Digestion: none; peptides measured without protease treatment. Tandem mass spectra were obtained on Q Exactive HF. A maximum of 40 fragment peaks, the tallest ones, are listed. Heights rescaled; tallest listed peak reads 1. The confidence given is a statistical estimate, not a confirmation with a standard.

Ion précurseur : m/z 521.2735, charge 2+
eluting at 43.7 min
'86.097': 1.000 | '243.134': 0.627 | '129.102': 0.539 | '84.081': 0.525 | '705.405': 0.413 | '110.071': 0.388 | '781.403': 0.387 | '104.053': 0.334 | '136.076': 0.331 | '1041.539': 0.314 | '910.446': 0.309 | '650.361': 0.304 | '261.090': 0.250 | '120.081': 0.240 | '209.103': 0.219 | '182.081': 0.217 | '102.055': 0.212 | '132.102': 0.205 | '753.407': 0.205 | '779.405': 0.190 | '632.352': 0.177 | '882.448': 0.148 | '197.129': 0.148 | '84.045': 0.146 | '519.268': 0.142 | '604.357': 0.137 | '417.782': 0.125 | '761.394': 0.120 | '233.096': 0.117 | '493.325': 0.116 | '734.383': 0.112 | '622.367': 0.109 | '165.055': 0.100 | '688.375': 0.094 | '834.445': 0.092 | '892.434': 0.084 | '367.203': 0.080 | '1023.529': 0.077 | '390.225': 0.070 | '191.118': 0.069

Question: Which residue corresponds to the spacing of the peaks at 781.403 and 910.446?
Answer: Observed 129.043, residue mass 129.043, matched to glutamate (E).

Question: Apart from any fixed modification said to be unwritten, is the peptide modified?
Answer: Nope.

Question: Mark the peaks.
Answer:
  86.097 immonium L/I
  243.134 y_2-H2O
  84.081 immonium K-NH3
  110.071 immonium H
  781.403 b_7
  104.053 immonium M
  1041.539 prec
  910.446 b_8
  650.361 b_6
  261.090 int EM
  209.103 b_2
  102.055 immonium E
  132.102 y_1
  753.407 a_7
  632.352 b_6-H2O
  882.448 a_8
  84.045 immonium E-H2O
  233.096 int EM-CO
  622.367 a_6
  892.434 b_8-H2O
  390.225 b_4-H2O

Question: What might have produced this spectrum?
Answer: HAKAIEMEL (99%)

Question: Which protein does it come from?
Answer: Dynactin subunit 1 (DCTN1, Q14203, Homo sapiens), residues 565 to 573.

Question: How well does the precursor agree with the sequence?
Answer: Calculation gives m/z 521.2735, hence an error of 0.0 ppm.

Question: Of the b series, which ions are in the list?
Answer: b2, b6, b7 and b8.

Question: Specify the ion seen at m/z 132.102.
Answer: mz=132.102; ion=y_1; description=the last residue (L), charge 1+